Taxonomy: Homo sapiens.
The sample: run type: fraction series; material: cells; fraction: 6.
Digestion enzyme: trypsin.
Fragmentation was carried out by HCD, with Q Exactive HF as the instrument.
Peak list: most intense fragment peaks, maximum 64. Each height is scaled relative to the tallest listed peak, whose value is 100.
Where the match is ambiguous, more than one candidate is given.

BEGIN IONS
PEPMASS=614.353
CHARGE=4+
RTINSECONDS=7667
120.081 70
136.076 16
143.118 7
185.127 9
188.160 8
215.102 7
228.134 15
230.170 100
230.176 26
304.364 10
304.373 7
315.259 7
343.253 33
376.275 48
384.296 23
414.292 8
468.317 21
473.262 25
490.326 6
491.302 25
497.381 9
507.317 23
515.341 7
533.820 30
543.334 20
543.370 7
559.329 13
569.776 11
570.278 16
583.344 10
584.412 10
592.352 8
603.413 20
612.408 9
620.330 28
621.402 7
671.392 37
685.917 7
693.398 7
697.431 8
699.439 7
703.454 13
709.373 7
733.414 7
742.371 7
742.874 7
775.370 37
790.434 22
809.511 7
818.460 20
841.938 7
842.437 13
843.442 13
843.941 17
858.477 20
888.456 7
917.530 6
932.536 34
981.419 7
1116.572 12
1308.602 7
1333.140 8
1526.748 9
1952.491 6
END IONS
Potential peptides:
1) [TMT6plex]-LAEQFVLLNLVYETTDK[TMT6plex] - secure, 99%
Theoretical neutral mass: 2453.3823 Da; From protein: Anterior gradient protein 2 homolog (AGR2, O95994); Location: 100-116; Species: Homo sapiens; Measured neutral mass: 2453.383 Da; Stretches of unproven order: L7-E13
Ions assigned:
230.170,cleaved tag
120.081,imm F
376.275,y1
671.392,b4
343.253,b1
491.302,y2
818.460,b5
543.334,b3
136.076,imm Y
414.292,b2
592.352,y3
315.259,a1
693.398,y4
515.341,a3
917.530,b6